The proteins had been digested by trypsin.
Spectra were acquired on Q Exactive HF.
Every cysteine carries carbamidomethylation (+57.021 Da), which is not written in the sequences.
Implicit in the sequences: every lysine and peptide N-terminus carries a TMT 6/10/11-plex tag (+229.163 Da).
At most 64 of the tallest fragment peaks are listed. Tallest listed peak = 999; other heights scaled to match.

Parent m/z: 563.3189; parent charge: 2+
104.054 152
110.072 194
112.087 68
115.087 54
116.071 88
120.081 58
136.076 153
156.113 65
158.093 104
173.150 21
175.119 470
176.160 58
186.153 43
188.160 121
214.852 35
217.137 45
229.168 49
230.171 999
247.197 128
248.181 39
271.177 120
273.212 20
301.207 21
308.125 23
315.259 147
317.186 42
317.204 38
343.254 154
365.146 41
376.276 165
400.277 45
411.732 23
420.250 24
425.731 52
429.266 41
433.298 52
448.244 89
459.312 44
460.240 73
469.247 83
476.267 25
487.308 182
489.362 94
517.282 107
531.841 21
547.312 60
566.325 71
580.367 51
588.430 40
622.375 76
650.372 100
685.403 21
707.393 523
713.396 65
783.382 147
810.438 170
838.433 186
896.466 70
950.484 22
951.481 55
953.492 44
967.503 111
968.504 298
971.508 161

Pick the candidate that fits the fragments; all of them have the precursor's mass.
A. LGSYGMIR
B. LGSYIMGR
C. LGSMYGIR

A
Matching the b and y ions to the spectrum gives 9 for A, 7 for B and 6 for C.

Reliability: almost certain, 99%
Identified fragments: 104.054 is imm M, 112.087 is imm R-NH3, 136.076 is imm Y, 158.093 is y(1)-NH3+, 175.119 is y(1)+, 230.171 is tag ion, 271.177 is y(2)-NH3+, 308.125 is internal-GSY, 315.259 is a(1)+, 343.254 is b(1)+, 365.146 is internal-GSYG, 400.277 is b(2)+, 459.312 is a(3)+, 476.267 is y(4)+, 487.308 is b(3)+, 622.375 is a(4)+, 650.372 is b(4)+, 707.393 is b(5)+, 783.382 is y(7)+, 810.438 is a(6)+, 838.433 is b(6)+